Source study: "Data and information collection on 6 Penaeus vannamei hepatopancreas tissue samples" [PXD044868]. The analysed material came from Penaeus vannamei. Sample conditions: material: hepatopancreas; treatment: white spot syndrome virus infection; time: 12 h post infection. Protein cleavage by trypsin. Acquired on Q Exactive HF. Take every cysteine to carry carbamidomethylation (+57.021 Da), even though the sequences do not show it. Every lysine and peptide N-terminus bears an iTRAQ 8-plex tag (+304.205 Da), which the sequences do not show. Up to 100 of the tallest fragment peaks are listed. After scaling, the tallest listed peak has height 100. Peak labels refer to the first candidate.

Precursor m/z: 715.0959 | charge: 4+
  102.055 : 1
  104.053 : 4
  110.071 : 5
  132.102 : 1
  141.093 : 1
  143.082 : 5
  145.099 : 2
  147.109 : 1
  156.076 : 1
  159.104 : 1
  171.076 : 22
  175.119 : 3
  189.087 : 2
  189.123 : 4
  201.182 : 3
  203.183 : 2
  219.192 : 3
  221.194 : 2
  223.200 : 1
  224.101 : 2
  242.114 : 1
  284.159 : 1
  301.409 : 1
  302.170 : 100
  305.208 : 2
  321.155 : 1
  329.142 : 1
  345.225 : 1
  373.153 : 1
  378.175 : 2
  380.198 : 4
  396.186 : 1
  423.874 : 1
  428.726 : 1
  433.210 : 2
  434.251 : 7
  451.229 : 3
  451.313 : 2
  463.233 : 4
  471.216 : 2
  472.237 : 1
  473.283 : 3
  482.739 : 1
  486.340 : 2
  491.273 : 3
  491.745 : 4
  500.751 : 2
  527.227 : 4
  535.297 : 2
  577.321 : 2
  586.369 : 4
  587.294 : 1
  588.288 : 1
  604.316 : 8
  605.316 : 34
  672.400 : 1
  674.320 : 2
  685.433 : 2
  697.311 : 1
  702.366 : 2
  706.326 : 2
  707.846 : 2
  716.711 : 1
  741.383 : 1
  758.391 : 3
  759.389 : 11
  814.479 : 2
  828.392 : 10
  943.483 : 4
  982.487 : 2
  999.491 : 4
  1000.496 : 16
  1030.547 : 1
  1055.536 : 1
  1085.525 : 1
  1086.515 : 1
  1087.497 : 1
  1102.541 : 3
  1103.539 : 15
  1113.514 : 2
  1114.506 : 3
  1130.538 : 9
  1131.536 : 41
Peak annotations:
| m/z | ion |
|---|---|
| 102.055 | immonium E |
| 110.071 | immonium H |
| 175.119 | y1 |
| 345.225 | y3 |
| 433.210 | b9+++ |
| 471.216 | b10+++ |
| 473.283 | y4 |
| 535.297 | b2 |
| 586.369 | y5 |
| 685.433 | y6 |
| 697.311 | b10-H2O++ |
| 706.326 | b10++ |
| 814.479 | y7 |
| 1030.547 | y9 |
| 1085.525 | b7-H2O |
| 1086.515 | b7-NH3 |
| 1103.539 | b7 |
Sequence: TEHTDNTGHNFGPDSEEVLQAVR (prob. 0.90)
Molecular formula: C113[13C]7H185N36[15N]O44
Mass error: -1.3 ppm
Explained intensity: 12%
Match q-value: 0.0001
Measured neutral mass: 2856.354 Da
Termini: one end was not made by the enzyme
Residues the ladder does not order: T1-E2, H3-T7, G8-H9, F11-D14, S15-E16, A21-V22